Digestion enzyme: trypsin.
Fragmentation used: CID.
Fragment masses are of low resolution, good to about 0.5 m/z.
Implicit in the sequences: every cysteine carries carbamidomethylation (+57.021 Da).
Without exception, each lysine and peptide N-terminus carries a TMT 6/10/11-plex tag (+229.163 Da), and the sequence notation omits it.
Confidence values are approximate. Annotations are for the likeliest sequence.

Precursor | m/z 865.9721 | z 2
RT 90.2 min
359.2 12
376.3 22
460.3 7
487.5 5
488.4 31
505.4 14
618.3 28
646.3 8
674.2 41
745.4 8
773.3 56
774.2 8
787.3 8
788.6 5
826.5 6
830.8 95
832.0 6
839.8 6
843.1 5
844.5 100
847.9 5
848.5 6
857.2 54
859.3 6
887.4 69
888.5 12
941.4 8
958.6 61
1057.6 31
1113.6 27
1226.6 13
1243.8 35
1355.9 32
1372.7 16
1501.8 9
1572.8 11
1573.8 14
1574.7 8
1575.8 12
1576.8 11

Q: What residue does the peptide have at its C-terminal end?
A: Lysine, written K.

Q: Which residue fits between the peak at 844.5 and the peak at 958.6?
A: That is a gap of 114.1, so it matches asparagine (N) (residue mass 114.0).

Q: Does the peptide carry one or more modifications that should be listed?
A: No modification to report.

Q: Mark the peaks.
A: b(1) (359.2); y(1) (376.3); a(2) (460.3); y(2)-H2O (487.5); b(2) (488.4); y(2) (505.4); y(3) (618.3); a(3) (646.3); b(3) (674.2); a(4) (745.4); b(4) (773.3); b(4) isotope (774.2); y(5)-H2O (826.5); y(5) (844.5); precursor-H2O 2+ (857.2); a(5) (859.3); b(5) (887.4); b(5) isotope (888.5); y(6)-NH3 (941.4); y(6) (958.6); y(7) (1057.6); b(7) (1113.6); b(8) (1226.6); y(8) (1243.8); b(9) (1355.9); y(9) (1372.7)

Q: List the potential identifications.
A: EEWVNPELEK - 99%

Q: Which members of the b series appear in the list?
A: b1, b2, b3, b4, b5, b7, b8 and b9.

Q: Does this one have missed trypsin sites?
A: It has none.

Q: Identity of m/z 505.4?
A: The peak at m/z 505.4 is y(2): the last 2 residues (EK), charge 1+.